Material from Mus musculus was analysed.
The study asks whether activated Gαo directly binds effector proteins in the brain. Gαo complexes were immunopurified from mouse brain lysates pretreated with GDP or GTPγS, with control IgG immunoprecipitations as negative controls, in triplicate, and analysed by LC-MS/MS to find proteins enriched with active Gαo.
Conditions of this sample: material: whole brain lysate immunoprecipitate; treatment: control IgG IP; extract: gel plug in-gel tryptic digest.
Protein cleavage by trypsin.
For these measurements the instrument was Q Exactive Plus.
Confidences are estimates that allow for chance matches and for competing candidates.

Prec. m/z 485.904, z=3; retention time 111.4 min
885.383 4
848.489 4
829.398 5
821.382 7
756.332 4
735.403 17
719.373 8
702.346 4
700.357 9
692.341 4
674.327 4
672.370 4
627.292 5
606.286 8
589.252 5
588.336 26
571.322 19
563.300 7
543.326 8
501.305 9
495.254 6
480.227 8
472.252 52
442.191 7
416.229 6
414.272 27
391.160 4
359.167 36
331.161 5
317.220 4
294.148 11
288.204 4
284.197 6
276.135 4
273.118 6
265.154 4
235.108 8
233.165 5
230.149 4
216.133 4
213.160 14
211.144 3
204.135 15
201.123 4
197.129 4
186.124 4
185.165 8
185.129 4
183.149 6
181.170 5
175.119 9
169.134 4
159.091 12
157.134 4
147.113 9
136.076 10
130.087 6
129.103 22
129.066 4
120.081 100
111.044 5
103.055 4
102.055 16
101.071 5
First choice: RSDLVEEFWM[+15.9949]K (prob. 99%)
Modifications: oxidation on M10
Formula: C65H98N16O20S
Explained intensity: 59%
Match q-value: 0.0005
Protein match: [F-actin]-monooxygenase MICAL3 (Mical3, Q8CJ19)
Location: 1318-1328
Measured neutral mass: 1454.690 Da
Stretches of unproven order: R1-D3
Ions assigned:
ion	m/z
Imm-E	102.055
Imm-F	120.081
y1-H2O	129.103
y1-NH3	130.087
y1	147.113
Imm-W	159.091
int LV-CO	185.165
int LV	213.160
y2-CH4SO	230.149
y2-H2O	276.135
y2	294.148
b3	359.167
y3-CH4SO	416.229
b4	472.252
y3	480.227
a5	543.326
y4-CH4SO	563.300
b5	571.322
y4	627.292
a6	672.370
y5-CH4SO	692.341
b6	700.357
y5	756.332
y6-CH4SO	821.382
b7	829.398
y6	885.383